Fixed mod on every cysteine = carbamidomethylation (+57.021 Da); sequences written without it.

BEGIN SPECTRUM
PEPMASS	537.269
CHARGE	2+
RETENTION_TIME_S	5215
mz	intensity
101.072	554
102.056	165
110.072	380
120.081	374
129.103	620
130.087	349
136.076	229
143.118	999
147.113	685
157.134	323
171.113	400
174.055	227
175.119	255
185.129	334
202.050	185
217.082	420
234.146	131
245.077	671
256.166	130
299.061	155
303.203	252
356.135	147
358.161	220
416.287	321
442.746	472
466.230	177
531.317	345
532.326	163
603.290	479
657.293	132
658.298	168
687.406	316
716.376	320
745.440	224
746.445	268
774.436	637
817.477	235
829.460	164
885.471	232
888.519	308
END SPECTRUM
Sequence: DELLHW[+31.9898]TK [90%]
Modified residues: dioxidation on W6
Molecular formula: C48H72N12O16
Share of listed intensity explained: 35%
Backbone bonds with an ion: 5 of 7
Organism: Homo sapiens
Measured neutral mass: 1072.523 Da
Labelled peaks:
  147.113 y1
  466.230 y3
  603.290 y4
  716.376 y5
  829.460 y6
  245.077 b2
  358.161 b3
  129.103 y1-H2O
  130.087 y1-NH3
  217.082 a2
  102.056 E immonium
  110.072 H immonium

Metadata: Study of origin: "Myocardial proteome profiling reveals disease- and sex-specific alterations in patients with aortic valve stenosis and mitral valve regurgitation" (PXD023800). The biological source of the sample is Homo sapiens. Sample details: run type: pooled QC; method: Q Exactive HF-X, label-free data-dependent acquisition, unfractionated. Digested with trypsin. The data were collected using HCD fragmentation.